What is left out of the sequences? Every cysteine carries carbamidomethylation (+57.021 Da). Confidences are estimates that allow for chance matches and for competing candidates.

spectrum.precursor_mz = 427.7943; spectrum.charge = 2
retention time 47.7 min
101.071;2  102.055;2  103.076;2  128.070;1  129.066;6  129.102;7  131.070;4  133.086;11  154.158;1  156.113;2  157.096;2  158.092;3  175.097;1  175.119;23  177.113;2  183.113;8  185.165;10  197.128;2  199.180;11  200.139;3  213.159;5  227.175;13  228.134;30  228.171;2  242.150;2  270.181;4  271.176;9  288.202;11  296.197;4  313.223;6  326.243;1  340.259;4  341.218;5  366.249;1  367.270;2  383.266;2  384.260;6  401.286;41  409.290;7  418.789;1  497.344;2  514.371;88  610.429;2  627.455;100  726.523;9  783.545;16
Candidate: AGVLLLLR (very high)
Modifications: none
Elemental formula: C40H75N11O9
Calculated monoisotopic mass: 853.5749 Da
Mass error: -1.0 ppm
Share of listed intensity explained: 89%
Bond coverage: 7 of 7
Source protein: Thioredoxin domain-containing protein 16 (TXNDC16, Q9P2K2)
Order not fixed by the main ion series: none
Peak identities:
627.455  y5
514.371  y4
401.286  y3
228.134  b3
175.119  y1
783.545  y7
227.175  internal LL
199.180  internal LL-CO
288.202  y2
185.165  internal VL-CO
726.523  y6
271.176  y2-NH3
129.102  internal GV-CO
129.066  b2
313.223  a4
384.260  y3-NH3
341.218  b4
213.159  internal VL
340.259  internal LLL
270.181  internal GVL
200.139  a3
158.092  y1-NH3
101.071  a2
497.344  y4-NH3
157.096  internal GV
610.429  y5-NH3
383.266  internal GVLL
326.243  internal VLL
418.789  prec-H2O++

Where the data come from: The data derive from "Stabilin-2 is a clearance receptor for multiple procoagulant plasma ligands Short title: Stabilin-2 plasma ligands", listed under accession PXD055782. Organism(s): Homo sapiens. enzyme=trypsin. Acquisition details: instrument Q Exactive, fragmentation HCD.